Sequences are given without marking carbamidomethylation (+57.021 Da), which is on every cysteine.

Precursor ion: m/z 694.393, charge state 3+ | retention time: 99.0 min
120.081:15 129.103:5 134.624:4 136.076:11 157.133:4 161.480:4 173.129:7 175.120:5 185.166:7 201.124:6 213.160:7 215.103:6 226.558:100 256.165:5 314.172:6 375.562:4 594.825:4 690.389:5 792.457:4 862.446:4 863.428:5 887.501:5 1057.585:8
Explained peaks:
- 120.081: immonium F
- 129.103: y1-H2O
- 215.103: b2
- 314.172: b3
- 887.501: y7
Plausible peptides:
1. VDVIAALGGVEGILEHTLFK (90%)
Modified residues: none
Chemical formula: C96H157N23O28
Neutral mass: 2080.157 Da
Residues whose order the peaks leave open: V1-D2, I4-I13, L14-K20

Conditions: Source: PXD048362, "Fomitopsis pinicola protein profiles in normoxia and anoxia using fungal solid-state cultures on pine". The sample is from Fomitopsis pinicola. Protease: trypsin. MS used: Orbitrap Exploris 480.